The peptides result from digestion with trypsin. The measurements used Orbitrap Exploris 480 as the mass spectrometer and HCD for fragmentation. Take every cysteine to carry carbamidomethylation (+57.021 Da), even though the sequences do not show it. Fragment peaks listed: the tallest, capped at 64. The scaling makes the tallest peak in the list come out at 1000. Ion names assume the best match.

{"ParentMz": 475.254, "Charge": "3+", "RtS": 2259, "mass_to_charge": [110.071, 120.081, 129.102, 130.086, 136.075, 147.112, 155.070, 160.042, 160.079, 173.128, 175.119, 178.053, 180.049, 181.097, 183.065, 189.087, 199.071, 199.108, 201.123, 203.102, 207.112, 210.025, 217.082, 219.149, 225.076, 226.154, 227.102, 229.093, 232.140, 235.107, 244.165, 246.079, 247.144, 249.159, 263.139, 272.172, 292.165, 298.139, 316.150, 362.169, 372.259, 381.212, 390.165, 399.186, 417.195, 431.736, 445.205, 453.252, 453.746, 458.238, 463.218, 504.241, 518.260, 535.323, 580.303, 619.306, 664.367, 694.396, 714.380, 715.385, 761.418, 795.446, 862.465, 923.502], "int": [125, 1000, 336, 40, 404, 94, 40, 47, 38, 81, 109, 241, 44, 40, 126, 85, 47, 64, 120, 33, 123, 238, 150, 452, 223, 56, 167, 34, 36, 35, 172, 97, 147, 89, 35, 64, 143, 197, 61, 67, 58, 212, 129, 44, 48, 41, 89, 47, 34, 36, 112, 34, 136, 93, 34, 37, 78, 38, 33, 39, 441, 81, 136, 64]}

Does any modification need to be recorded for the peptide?
No, there is none to report.

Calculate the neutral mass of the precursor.
A neutral mass of 1422.740 Da follows from (m/z − 1.00728) × 3.

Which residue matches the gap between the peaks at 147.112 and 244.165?
The difference is 97.053, which corresponds to proline (P), residue mass 97.053.

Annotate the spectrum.
147.112 y1 +K
244.165 y2 +P
372.259 y3 +K
535.323 y4 +Y
664.367 y5 +E
761.418 y6 +P
381.212 y6 2+
862.465 y7 +T
431.736 y7 2+
247.144 b2 +FV
362.169 b3 +D
463.218 b4 +T
129.102 y1-H2O
130.086 y1-NH3
226.154 y2-H2O
580.303 y10-H2O 2+
445.205 b4-H2O
219.149 a2
173.128 int. TV-CO
181.097 int. TP-H2O
189.087 int. DT-CO
199.071 int. DT-H2O
199.108 int. TP
201.123 int. TV
217.082 int. DT
227.102 int. PE
292.165 int. YK
298.139 int. VDT-H2O
316.150 int. VDT
390.165 int. PEY
417.195 int. DTVT
518.260 int. PEYK
120.081 immonium F
136.075 immonium Y

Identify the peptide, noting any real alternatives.
- FVDTVTPEYKPK 99%

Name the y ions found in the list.
y1, y2, y3, y4, y5, y6 and y7.

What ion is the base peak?
What appears at m/z 120.081 is immonium F, namely the immonium ion of phenylalanine.

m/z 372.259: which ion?
That's y3 at m/z 372.259, in other words the last 3 residues (KPK), charge 1+.

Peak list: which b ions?
b2, b3 and b4.